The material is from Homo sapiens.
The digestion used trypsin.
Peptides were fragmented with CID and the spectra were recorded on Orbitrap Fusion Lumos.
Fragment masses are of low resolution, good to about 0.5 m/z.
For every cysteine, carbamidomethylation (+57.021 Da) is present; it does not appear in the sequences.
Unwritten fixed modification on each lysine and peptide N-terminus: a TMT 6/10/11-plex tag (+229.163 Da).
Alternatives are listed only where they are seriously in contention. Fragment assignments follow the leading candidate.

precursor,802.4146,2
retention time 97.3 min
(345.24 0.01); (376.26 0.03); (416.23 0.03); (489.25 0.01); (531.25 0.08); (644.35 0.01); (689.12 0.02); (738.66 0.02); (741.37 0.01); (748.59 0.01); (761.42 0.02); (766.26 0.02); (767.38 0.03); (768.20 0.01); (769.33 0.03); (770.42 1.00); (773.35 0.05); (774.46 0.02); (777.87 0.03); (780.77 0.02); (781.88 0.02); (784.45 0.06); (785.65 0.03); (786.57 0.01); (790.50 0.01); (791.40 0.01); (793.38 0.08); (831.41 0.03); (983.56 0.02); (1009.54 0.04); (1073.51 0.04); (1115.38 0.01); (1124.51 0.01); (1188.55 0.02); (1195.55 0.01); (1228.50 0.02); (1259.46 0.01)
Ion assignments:
y3+ +LGR 345.24
y7+ 831.41
y9+ +LE 1073.51
y10+ +D 1188.55
b2+ +AD 416.23
b3+ +D 531.25
b5+ +LE 773.35
p-H2O++ 793.38
b5+ 13C 774.46
Candidates, best first:
- ADDLEPIM[+15.9949]ELGR (prob. 99%)
Molecular formula: C65[13C]4H115N16[15N]O24S | Theoretical neutral mass: 1602.8126 Da | Precursor mass error: +1.3 ppm | Source protein: Dual specificity mitogen-activated protein kinase kinase 6 (MAP2K6, P52564) | Protein's organism: Homo sapiens | Measured neutral mass: 1602.815 Da | Order not fixed by the main ion series: A1-D2, L4-E5, P6-E9, L10-R12